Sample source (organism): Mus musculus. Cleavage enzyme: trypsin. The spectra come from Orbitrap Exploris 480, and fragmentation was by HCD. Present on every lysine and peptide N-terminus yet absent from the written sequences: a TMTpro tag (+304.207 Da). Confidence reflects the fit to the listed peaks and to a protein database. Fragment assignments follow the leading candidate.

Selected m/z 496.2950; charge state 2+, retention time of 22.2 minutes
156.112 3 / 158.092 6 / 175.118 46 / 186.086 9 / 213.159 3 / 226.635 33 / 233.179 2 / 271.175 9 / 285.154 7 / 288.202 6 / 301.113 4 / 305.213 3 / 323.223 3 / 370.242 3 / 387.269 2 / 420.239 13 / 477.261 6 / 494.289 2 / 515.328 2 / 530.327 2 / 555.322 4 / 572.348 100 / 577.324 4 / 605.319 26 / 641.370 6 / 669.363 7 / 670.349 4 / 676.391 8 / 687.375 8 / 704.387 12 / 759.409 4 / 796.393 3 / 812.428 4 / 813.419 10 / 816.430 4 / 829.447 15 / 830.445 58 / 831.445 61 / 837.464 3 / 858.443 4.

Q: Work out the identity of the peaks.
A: [(158.092, "y1-NH3+"), (175.118, "y1+"), (186.086, "internal GAG"), (213.159, "internal VL"), (271.175, "y2-NH3+"), (285.154, "internal GAGV"), (288.202, "y2+"), (305.213, "whole tag"), (370.242, "y3-NH3+"), (387.269, "y3+"), (420.239, "b1+"), (477.261, "b2+"), (515.328, "y5+"), (555.322, "y6-NH3+"), (572.348, "y6+"), (577.324, "a4+"), (605.319, "b4+"), (676.391, "a5+"), (704.387, "b5+")]

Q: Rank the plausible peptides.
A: DGAGVLR (confidence 0.99)